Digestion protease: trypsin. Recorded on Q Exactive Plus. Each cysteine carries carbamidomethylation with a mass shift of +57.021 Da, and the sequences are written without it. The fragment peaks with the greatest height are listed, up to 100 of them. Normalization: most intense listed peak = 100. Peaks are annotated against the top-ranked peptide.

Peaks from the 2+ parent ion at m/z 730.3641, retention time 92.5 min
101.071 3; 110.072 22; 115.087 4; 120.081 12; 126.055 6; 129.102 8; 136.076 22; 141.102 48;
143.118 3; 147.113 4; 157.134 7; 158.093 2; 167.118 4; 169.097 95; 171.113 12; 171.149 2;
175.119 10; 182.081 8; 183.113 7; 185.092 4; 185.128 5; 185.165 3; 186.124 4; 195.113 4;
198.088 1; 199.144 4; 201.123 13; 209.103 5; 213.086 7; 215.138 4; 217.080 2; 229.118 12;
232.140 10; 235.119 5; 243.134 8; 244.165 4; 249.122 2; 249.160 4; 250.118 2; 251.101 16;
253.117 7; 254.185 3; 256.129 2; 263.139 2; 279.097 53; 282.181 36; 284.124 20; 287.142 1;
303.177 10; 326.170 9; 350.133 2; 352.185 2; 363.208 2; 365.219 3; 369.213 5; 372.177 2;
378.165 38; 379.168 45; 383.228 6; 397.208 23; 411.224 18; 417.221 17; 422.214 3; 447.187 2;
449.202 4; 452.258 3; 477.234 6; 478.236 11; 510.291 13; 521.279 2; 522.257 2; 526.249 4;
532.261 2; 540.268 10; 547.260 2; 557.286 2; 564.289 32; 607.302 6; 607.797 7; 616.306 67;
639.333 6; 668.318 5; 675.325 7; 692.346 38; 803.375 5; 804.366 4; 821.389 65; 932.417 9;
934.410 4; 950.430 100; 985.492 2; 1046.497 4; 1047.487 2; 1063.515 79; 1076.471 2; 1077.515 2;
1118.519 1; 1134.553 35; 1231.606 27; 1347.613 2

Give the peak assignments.
y1 +R 175.119, y2 +G 232.140, y3 +A 303.177, y4 +N 417.221, y5 +F 564.289, y6 +Q 692.346, y7 +E 821.389, y8 +E 950.430, y9 +L 1063.515, y9(2+) 532.261, y10 +A 1134.553, y11 +P 1231.606, y11(2+) 616.306, b2 +LD 229.118, b3 +P 326.170, b4 +A 397.208, b5 +L 510.291, b6 +E 639.333, y1-17 158.093, y5-17 547.260, y6-17 675.325, y7-18 803.375, y7-17 804.366, y8-18 932.417, y9-17 1046.497, y11-18(2+) 607.302, y11-17(2+) 607.797, a2 201.123, a4 369.213, int PA-28 141.102, int AL-28 157.134, int PA 169.097, int DP-28 185.092, int AL 185.128, int DP 213.086, int LE-28 215.138, int LE 243.134, int PAL 282.181, int DPA 284.124, int LEE 372.177, int PALE 411.224, int PALEE 540.268, imm. Q 101.071, imm. F 120.081

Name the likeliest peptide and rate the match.
  LDPALEEQFNAGR (prob. 99%)

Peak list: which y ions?
y1, y2, y3, y4, y5, y6, y7, y8, y9, y10 and y11.